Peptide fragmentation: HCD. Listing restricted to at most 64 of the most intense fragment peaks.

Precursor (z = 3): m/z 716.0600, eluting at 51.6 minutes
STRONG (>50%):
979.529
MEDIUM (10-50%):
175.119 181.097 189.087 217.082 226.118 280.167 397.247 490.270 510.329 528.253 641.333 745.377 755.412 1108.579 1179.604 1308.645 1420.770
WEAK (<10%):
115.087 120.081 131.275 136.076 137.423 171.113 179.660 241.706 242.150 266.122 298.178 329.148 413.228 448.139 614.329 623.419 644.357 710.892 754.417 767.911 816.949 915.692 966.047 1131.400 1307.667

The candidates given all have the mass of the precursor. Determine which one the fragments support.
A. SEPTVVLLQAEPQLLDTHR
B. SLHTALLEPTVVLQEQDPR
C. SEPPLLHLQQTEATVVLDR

Answer A: SEPTVVLLQAEPQLLDTHR. In terms of matched b and y ions, the counts are 14 for A, 2 for B and 3 for C.

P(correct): 0.90
Annotation: {"y1": 175.119, "a2": 189.087, "b2": 217.082, "internal PQ": 226.118, "internal LQ": 242.150, "internal PTV-18": 280.167, "internal PTV": 298.178, "internal QAE": 329.148, "internal PTVV": 397.247, "y3": 413.228, "y8^2": 490.270, "internal PTVVL": 510.329, "y4": 528.253, "y5": 641.333, "y12^2": 710.892, "y6": 754.417, "y14^2": 816.949, "y8": 979.529, "y9": 1108.579, "y10": 1179.604, "y11": 1307.667, "y12": 1420.770}